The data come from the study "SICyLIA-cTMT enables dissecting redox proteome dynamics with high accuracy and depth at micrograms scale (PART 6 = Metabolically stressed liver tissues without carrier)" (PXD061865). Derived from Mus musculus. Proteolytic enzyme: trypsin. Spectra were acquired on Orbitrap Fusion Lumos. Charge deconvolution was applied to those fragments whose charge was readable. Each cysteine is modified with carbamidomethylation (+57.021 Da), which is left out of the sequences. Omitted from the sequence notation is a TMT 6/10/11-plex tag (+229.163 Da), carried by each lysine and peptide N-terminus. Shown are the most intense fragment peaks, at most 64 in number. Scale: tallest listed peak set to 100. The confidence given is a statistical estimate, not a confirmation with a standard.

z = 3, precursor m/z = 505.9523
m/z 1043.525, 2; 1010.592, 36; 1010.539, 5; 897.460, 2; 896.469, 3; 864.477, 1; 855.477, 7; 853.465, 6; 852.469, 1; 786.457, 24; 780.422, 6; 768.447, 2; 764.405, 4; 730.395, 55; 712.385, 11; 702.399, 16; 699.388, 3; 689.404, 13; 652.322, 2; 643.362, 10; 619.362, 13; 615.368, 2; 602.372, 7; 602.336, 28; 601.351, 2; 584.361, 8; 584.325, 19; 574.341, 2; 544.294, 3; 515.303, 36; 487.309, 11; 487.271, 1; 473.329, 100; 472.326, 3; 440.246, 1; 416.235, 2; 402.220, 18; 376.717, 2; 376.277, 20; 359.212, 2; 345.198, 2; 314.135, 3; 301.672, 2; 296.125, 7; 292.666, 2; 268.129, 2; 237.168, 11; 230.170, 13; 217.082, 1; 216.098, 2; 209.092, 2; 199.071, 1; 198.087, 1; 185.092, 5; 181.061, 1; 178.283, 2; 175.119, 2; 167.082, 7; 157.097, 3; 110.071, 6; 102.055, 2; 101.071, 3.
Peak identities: 376.277: y1 +K, 473.329: y2 +P, 237.168: y2(2+), 602.372: y3 +E, 689.404: y4 +S, 786.457: y5 +P, 345.198: b1 +D, 402.220: b2 +G, 515.303: b3 +L, 602.336: b4 +S, 730.395: b5 +Q, 1043.525: b8 +PSE, 584.361: y3-H2O, 768.447: y5-H2O, 584.325: b4-H2O, 712.385: b5-H2O, 896.469: b7-H2O, 897.460: b7-NH3, 487.309: a3, 574.341: a4, 702.399: a5, 157.097: PS-CO internal, 167.082: PS-H2O internal, 185.092: PS internal, 198.087: SQ-H2O internal, 199.071: SE-H2O internal, 216.098: SQ internal, 217.082: SE internal, 296.125: PSE-H2O internal, 314.135: PSE internal, 101.071: Q immonium, 102.055: E immonium, 230.170: cleaved tag
First choice: DGLSQPSEPK
Posterior probability: 0.99
Modified residues: only the fixed ones; Molecular formula: C60[13C]8H112N14[15N]2O22; Calculated mass: 1514.8346 Da; Mass error: +0.3 ppm; Explained intensity: 77%; Cleavages seen: 9 of 9; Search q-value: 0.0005; Protein's organism: Mus musculus; Observed mass: 1514.835 Da; Order not fixed by the main ion series: none